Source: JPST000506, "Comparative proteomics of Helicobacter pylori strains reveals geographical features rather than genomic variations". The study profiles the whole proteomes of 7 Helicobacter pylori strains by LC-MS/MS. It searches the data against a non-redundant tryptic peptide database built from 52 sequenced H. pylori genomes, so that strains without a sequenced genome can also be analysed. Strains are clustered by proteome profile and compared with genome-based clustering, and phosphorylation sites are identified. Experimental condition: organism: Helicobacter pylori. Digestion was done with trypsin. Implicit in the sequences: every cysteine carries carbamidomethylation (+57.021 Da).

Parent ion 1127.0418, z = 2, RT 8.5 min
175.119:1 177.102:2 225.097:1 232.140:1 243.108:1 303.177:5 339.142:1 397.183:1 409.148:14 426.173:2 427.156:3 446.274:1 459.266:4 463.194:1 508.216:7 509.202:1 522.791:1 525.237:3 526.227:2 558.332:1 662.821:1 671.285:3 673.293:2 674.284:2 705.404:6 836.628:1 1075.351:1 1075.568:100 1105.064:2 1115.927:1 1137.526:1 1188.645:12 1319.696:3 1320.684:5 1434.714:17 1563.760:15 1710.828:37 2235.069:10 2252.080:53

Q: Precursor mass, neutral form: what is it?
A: 2252.069 Da = 2 × (m/z − 1.00728).

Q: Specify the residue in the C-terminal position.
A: Arginine, symbol R.

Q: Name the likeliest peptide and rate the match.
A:
1. QNNSVFEDMIPSWFVGVAGR: secure

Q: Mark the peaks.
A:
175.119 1 y1
177.102 2 ?
225.097 1 b2-18
232.140 1 y2
243.108 1 b2
303.177 5 y3
339.142 1 b3-18
397.183 1 ?
409.148 14 ?
426.173 2 b4-18
427.156 3 b4-17
446.274 1 ?
459.266 4 y5
463.194 1 ?
508.216 7 ?
509.202 1 ?
522.791 1 ?
525.237 3 b5-18
526.227 2 b5-17
558.332 1 y6
662.821 1 ?
671.285 3 ?
673.293 2 b6-17
674.284 2 ?
705.404 6 y7
836.628 1 ?
1075.351 1 ?
1075.568 100 y10
1105.064 2 ?
1115.927 1 ?
1137.526 1 ?
1188.645 12 y11
1319.696 3 y12
1320.684 5 ?
1434.714 17 y13
1563.760 15 y14
1710.828 37 y15
2235.069 10 ?
2252.080 53 ?

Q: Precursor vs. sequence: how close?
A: The deviation from the calculated m/z of 1127.0415 is +0.3 ppm.